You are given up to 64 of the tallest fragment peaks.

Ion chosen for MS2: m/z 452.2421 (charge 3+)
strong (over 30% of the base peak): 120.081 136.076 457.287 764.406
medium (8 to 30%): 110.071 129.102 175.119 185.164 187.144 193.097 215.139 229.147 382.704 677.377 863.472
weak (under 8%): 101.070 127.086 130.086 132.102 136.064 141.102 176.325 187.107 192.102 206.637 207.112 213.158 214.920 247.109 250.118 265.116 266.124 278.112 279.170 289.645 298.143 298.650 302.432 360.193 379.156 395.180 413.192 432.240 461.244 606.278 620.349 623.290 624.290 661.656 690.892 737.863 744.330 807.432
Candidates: {"GGYTLVSGYPK(cam)R": "75%"}
Fragment annotation: imm Y (136.076), y6 (764.406), y3 (457.287), TL-CO internal (187.144), TL internal (215.139), y5 (677.377), y1 (175.119), y7 (863.472), y3++ (229.147), LV-CO internal (185.164), y6++ (382.704), y7++ (432.240), y4 (620.349), b3 (278.112), LV internal (213.158), YT internal (265.116), VS internal (187.107), b4 (379.156), a3 (250.118), YT-H2O internal (247.109)

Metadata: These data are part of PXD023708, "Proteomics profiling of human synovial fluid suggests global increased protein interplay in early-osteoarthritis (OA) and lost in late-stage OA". organism=Homo sapiens. Sample details: material: synovial fluid; clinical group: knee osteoarthritis. For digestion, trypsin was used. Precursors were fragmented using HCD; instrument: Q Exactive HF-X.